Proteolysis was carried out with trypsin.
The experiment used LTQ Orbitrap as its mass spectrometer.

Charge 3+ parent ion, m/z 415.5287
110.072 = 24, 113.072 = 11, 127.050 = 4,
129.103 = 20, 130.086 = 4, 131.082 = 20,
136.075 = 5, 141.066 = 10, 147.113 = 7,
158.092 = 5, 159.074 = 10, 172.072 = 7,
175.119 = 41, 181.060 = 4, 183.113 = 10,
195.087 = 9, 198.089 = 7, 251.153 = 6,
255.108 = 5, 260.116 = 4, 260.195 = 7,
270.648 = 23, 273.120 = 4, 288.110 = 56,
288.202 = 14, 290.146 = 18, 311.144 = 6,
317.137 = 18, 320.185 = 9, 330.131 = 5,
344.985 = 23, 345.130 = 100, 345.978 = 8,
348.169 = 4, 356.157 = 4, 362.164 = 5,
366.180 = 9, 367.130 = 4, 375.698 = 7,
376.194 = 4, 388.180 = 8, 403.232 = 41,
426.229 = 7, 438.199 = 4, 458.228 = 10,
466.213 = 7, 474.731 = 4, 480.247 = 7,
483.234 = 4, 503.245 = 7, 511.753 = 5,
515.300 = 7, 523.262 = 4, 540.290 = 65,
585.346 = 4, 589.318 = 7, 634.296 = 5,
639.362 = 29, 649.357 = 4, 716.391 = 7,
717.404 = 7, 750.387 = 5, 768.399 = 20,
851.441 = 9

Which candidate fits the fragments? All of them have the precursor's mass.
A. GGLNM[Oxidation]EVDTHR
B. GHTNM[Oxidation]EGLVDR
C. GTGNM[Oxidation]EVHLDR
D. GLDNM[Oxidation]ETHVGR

Which one? C, GTGNM[Oxidation]EVHLDR.

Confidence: 0.99
Peak identities: {"110.072": "immonium H", "131.082": "a2", "141.066": "b2-H2O", "158.092": "y1-NH3", "159.074": "b2", "172.072": "int. GN", "175.119": "y1", "198.089": "b3-H2O", "270.648": "y4(2+)", "273.120": "y2-NH3", "290.146": "y2", "320.185": "y5(2+)", "348.169": "int. EVH-H2O", "366.180": "int. EVH", "375.698": "y6-H2O(2+)", "376.194": "y6-NH3(2+)", "403.232": "y3", "458.228": "y7(2+)", "523.262": "y4-NH3", "540.290": "y4", "639.362": "y5", "750.387": "y6-H2O", "768.399": "y6", "851.441": "y7-CH4SO"}